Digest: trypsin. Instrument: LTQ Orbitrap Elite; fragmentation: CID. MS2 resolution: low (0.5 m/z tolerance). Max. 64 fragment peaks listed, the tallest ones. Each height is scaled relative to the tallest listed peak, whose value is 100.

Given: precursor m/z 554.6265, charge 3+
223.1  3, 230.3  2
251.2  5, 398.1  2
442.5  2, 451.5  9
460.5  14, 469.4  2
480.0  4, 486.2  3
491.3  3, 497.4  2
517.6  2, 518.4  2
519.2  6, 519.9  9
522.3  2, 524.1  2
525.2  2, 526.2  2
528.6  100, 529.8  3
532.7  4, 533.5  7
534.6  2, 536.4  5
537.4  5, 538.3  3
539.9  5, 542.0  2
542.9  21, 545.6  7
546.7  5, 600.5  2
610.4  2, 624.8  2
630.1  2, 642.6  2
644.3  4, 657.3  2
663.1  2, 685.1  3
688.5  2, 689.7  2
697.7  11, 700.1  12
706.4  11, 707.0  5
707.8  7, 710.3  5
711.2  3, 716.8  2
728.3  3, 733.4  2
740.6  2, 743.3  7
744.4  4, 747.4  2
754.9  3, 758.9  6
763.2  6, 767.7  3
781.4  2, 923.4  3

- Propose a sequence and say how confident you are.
  HLYTIDWNKDKTK
Match probability: 99%
Next best: none

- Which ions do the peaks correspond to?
  460.5,y7++
706.4,y11++
697.7,y11-H2O++ or y11-NH3++
451.5,y7-H2O++
743.3,b6+
251.2,b2+
744.4,b6+ 13C
491.3,y4+
733.4,y6+